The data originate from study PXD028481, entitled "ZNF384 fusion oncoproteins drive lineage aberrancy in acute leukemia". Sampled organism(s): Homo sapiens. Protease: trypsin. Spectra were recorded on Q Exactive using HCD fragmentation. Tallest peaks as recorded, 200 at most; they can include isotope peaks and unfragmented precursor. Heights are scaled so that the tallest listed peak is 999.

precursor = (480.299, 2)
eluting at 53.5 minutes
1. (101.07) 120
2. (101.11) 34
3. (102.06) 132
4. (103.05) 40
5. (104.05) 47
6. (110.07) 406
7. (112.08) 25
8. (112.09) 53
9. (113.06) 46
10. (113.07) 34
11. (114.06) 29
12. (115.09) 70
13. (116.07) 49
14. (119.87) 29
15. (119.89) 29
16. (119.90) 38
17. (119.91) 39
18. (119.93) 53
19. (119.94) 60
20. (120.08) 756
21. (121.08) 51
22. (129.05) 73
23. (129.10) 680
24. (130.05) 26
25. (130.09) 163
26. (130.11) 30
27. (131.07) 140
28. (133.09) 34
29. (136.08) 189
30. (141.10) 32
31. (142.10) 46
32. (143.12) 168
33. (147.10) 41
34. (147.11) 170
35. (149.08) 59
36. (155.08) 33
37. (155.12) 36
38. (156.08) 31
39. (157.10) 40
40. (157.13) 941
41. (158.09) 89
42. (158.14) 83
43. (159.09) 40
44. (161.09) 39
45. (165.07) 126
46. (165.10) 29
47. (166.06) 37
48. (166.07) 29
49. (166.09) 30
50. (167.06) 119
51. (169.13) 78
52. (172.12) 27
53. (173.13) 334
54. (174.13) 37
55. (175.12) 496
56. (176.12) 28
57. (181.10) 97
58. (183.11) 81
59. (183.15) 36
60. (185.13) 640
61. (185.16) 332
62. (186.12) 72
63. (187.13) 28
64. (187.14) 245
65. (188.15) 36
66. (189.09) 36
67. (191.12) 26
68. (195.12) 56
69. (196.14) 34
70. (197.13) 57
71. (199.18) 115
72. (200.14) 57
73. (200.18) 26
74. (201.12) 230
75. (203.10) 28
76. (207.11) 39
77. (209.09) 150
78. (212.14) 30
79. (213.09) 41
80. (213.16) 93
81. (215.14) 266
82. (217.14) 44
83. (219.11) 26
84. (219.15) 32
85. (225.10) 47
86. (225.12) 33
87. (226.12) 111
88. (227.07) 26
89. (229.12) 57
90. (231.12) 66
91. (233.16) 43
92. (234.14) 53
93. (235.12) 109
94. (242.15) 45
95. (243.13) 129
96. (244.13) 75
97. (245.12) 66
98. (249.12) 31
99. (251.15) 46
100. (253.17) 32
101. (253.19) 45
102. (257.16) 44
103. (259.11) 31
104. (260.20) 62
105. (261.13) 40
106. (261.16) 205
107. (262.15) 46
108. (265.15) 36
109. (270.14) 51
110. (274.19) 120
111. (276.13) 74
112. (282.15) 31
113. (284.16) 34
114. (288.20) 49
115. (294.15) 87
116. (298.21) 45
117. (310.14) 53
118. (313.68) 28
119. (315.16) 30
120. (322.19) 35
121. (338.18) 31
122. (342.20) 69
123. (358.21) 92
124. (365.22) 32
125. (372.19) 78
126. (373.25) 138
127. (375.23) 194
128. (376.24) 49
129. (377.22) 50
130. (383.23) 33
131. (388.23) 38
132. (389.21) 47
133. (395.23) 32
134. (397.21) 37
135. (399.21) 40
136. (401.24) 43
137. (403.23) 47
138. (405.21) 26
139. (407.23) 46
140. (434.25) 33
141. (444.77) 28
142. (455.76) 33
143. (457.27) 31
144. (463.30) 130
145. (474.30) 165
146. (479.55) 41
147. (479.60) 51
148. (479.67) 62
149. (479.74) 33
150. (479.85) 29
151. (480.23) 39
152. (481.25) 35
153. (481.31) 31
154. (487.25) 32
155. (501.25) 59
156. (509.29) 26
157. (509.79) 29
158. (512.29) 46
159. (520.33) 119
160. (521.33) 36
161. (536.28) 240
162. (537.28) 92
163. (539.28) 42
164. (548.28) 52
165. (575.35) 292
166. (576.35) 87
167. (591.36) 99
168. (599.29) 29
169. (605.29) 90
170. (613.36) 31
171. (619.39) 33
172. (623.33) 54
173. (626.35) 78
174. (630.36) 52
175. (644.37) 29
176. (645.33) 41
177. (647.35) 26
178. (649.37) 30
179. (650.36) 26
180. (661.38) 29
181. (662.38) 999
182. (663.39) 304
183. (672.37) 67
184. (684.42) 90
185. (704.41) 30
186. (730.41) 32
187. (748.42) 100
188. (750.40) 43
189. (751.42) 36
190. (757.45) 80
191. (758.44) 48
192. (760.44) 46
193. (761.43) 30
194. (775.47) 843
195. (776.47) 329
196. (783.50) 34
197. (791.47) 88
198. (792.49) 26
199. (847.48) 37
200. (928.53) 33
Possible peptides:
1. ALLSTVLSR	0.99
Chemical formula: C42H78N12O13 | Matched intensity: 32% | Bond coverage: 7 of 8 | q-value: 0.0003 | Organism: Homo sapiens
Assigned peaks: imm R-17 at 112.09 | a2 at 157.13 | y1-17 at 158.09 | a2 isotope at 158.14 | y1 at 175.12 | y1 isotope at 176.12 | b2 at 185.13 | y2-17 at 245.12 | y2 at 262.15 | b3 at 298.21 | y3-17 at 358.21 | y3 at 375.23 | y3 isotope at 376.24 | int(LSTV) at 401.24 | y4 at 474.30 | y5 at 575.35 | y5 isotope at 576.35 | y6-18 at 644.37 | y6 at 662.38 | y6 isotope at 663.39 | y7-18 at 757.45 | y7-17 at 758.44 | y7 at 775.47 | y7 isotope at 776.47